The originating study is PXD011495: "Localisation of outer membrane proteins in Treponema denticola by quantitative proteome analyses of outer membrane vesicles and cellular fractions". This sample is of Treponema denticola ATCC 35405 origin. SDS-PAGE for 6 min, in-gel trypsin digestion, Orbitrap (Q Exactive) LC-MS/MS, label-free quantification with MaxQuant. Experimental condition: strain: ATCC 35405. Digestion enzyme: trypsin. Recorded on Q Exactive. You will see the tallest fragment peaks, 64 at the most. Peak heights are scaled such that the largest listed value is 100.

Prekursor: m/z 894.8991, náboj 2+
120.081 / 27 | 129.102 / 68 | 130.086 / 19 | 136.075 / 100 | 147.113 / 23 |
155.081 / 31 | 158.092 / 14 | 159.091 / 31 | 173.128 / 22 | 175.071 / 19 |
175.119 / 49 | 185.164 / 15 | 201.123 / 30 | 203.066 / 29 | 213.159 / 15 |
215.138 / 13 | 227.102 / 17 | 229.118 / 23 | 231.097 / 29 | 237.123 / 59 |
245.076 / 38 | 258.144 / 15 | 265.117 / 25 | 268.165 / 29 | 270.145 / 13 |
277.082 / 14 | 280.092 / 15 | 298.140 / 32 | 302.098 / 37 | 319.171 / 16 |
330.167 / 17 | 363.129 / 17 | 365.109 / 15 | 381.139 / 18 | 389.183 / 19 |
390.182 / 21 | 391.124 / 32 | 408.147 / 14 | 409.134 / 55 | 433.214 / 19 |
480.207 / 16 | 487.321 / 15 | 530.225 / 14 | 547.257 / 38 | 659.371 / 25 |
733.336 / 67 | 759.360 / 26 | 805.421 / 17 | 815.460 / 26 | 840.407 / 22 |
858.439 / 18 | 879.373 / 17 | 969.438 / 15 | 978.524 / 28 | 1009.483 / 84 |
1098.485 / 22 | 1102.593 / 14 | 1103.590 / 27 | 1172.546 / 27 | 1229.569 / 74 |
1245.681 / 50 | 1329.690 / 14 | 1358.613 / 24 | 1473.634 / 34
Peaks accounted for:
136.075 → Y immonium
1009.483 → y8+
1229.569 → y10+
733.336 → y6+
175.119 → y1+
547.257 → y5+
302.098 → int DEG
1473.634 → y12+
298.140 → b3-H2O+
159.091 → W immonium
203.066 → b2+
1172.546 → y9+
1358.613 → y11+
433.214 → y4+
175.071 → a2+
879.373 → y7-NH3+
319.171 → y3+
158.092 → y1-NH3+
Hits:
1. DSIDEGYIYWNNSGR (0.99)
Modified residues: none
Share of listed intensity explained: 39%
Cleavages seen: 11 of 14
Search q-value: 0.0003
Taxon: Treponema denticola
Stretches of unproven order: D1-S2, I8-Y9, S13-G14